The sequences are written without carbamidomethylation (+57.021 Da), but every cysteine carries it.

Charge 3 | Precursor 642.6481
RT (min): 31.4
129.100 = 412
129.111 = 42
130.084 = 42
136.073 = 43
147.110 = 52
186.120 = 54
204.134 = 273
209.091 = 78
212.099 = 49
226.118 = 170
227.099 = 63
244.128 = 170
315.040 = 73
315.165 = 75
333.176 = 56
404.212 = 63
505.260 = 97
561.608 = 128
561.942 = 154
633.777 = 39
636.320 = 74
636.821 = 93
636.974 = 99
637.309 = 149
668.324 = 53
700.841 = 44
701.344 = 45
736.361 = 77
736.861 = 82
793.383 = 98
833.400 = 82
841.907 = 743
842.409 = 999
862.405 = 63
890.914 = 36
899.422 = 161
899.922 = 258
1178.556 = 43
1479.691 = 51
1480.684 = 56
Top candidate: KDPNAEGRYNLYTAEGK
Match confidence: 99%
Monoisotopic mass: 1924.9279 Da | Explained intensity: 80% | Backbone bonds with an ion: 11 of 16 | Order not fixed by the main ion series: G7-L11, G16-K17
Ions assigned: 842.409 (y(15)++ iso1), 841.907 (y(15)++), 204.134 (y(2)), 899.922 (y(16)++ iso1), 226.118 (b(2)-H2O), 244.128 (b(2)), 899.422 (y(16)++), 561.942 (y(15)+++ iso1), 637.309 (parent-NH3+++ iso1), 561.608 (y(15)+++), 636.974 (parent-NH3+++), 793.383 (y(14)++), 505.260 (y(5)), 636.821 (y(11)++ iso1), 833.400 (y(15)-NH3++), 736.861 (y(13)++ iso1), 736.361 (y(13)++), 315.165 (y(3)-H2O), 636.320 (y(11)++), 404.212 (y(4)), 333.176 (y(3)), 668.324 (y(6)), 701.344 (y(12)++ iso1), 700.841 (y(12)++), 136.073 (immonium Y), 130.084 (y(1)-NH3), 890.914 (y(16)-NH3++)

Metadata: The sample is from Homo sapiens. The protein sample was treated with trypsin for digestion. Fragmentation technique: HCD.